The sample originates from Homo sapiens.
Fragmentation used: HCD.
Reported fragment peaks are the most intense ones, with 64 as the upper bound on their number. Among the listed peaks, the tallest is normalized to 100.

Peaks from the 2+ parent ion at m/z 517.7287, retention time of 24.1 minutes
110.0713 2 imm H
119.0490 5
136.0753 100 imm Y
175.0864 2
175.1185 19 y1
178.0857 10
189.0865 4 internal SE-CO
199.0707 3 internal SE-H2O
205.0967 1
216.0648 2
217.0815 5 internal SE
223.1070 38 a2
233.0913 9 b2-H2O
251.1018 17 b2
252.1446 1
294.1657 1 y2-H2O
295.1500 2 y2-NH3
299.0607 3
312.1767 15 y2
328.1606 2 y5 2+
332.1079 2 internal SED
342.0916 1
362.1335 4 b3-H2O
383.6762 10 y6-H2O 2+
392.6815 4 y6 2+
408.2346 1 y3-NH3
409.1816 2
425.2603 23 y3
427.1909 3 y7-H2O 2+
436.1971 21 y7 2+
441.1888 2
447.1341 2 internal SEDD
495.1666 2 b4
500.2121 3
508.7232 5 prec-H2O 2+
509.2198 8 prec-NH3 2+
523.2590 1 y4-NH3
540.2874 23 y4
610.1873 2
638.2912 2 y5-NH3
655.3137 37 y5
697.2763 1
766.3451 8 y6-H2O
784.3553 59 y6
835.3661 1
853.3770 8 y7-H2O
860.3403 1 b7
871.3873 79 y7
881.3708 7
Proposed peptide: YSEDDIHR, 99%
Modified residues: none
Molecular formula: C43H63N13O17
Calculated monoisotopic mass: 1033.4465 Da
Intensity explained: 92%
Measured neutral mass: 1033.443 Da